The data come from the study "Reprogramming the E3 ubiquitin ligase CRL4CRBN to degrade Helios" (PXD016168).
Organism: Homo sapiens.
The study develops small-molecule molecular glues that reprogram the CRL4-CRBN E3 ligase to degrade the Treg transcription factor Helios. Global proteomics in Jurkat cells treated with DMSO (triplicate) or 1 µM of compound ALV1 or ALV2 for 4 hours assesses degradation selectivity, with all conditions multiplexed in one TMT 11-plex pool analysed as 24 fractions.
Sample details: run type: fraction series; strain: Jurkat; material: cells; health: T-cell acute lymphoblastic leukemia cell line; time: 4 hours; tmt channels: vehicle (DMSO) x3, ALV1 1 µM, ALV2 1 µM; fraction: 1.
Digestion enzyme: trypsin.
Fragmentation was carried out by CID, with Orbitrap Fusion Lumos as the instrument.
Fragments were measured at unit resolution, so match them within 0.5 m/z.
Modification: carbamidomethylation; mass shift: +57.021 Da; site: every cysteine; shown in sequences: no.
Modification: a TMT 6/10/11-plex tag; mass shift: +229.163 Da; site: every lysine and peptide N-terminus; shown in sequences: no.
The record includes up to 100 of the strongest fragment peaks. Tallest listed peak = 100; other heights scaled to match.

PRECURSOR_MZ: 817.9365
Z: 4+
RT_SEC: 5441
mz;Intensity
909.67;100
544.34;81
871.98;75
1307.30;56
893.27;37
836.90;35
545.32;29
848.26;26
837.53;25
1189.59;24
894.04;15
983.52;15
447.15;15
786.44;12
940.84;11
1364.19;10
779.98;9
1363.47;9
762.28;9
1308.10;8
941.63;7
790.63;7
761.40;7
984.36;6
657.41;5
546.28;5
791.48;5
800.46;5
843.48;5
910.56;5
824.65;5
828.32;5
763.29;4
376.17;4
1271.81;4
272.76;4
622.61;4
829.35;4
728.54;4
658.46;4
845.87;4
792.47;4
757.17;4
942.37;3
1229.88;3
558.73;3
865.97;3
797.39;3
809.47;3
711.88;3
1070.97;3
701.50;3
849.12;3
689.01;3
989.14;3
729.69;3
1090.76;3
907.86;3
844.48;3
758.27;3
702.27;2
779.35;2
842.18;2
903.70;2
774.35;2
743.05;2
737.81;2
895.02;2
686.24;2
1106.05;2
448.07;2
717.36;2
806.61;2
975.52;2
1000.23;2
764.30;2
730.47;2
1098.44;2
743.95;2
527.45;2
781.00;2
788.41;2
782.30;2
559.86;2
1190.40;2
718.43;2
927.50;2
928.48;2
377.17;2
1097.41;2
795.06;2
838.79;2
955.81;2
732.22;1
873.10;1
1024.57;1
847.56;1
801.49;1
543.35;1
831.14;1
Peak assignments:
  376.17 y1
  447.15 y2
  544.34 y3
  657.41 y4
  728.54 y5
  848.26 b6
  843.48 b16^2
  893.27 b17^2
  1363.47 b27^2
  377.17 y1 isotope
  448.07 y2 isotope
  545.32 y3 isotope
  849.12 b6 isotope
Ranked matches:
1. HAPSPEPAVQGTGVAGVPEESGDAAAIPAK [99%]
Modifications: only the fixed ones; Formula: C137[13C]8H232N36[15N]2O47; Monoisotopic mass: 3267.7141 Da; Bond coverage: 8 of 29; From protein: Uracil-DNA glycosylase (UNG, P13051); Protein's organism: Homo sapiens; Observed mass: 3267.717 Da